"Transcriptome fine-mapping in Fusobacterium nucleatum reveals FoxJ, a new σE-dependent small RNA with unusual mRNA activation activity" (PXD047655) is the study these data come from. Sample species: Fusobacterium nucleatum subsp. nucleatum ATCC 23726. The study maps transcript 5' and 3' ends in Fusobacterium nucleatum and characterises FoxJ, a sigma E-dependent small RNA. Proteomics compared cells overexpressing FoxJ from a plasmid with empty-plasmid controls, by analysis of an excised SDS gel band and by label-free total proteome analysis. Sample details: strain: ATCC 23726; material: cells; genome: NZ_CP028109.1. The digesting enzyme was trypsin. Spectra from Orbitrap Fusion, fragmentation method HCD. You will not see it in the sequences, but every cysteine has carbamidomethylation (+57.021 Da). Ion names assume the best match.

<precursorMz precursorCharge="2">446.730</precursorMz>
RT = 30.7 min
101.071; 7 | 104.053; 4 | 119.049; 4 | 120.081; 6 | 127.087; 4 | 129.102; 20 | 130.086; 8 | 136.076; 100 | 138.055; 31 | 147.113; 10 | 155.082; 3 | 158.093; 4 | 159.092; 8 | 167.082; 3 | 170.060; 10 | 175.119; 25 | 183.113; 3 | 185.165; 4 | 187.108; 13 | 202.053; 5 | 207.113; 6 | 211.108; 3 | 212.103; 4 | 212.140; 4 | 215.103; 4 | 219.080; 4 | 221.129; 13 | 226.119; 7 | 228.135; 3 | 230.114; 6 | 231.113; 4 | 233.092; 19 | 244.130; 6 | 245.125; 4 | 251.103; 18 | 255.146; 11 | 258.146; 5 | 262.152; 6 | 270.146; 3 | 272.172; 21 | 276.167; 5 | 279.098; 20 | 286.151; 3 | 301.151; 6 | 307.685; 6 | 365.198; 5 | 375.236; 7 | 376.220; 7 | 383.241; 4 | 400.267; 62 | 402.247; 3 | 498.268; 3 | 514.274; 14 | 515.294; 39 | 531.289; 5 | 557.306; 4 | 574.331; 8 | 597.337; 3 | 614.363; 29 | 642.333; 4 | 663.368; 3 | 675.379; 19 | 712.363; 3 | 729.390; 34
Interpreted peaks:
- 175.119: y1 +R
- 272.172: y2 +P
- 400.267: y3 +K
- 515.294: y4 +D
- 614.363: y5 +V
- 307.685: y5^2
- 729.390: y6 +D
- 365.198: y6^2
- 279.098: b2 +YD
- 158.093: y1-NH3
- 255.146: y2-NH3
- 383.241: y3-NH3
- 498.268: y4-NH3
- 597.337: y5-NH3
- 712.363: y6-NH3
- 251.103: a2
- 187.108: int(DV-CO)
- 215.103: int(DV)
- 244.130: int(DK)
- 136.076: imm Y
Top candidate: YDVDKPR
Est. probability: 0.99
Calculated monoisotopic mass: 891.4450 Da
Bonds covered: 6 of 6
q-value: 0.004
Protein match: Glutamine--fructose-6-phosphate aminotransferase [isomerizing] (glmS, Q8RG65)
Position in protein: 592-598
Measured neutral mass: 891.445 Da
Peptide ends: one end was not made by the enzyme
Residues the ladder does not order: none